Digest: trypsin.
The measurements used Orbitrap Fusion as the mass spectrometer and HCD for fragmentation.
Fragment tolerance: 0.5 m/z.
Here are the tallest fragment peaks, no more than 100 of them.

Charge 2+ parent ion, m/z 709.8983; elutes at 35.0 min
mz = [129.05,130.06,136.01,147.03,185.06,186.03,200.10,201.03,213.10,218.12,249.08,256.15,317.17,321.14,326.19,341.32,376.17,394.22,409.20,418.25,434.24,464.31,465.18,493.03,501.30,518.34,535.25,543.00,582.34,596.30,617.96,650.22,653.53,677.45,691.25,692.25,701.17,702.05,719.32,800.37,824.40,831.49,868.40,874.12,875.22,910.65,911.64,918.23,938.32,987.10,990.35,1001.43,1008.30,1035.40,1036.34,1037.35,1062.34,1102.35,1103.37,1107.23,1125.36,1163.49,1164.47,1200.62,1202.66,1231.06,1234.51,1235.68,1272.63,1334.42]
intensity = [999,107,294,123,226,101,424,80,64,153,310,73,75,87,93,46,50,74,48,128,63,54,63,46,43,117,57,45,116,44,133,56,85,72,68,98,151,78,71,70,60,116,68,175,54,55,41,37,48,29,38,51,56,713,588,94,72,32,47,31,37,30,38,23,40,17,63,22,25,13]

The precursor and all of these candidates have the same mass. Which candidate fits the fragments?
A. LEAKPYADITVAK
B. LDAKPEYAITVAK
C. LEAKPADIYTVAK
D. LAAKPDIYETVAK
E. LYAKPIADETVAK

Best fit: D

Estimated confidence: very strong, 99%
Peak assignments:
  147.03 y1
  218.12 y2
  317.17 y3
  418.25 y4
  1035.40 y9
  518.34 y9²⁺
  1163.49 y10
  582.34 y10²⁺
  617.96 y11²⁺
  653.53 y12²⁺
  185.06 b2
  256.15 b3
  596.30 b6
  1001.43 b9
  1272.63 b12
  129.05 y1-H2O
  200.10 y2-H2O
  464.31 b5-NH3
  692.25 b7-NH3 or y6-H2O
  701.17 prec-H2O²⁺
  136.01 immonium Y
  1036.34 y9 iso1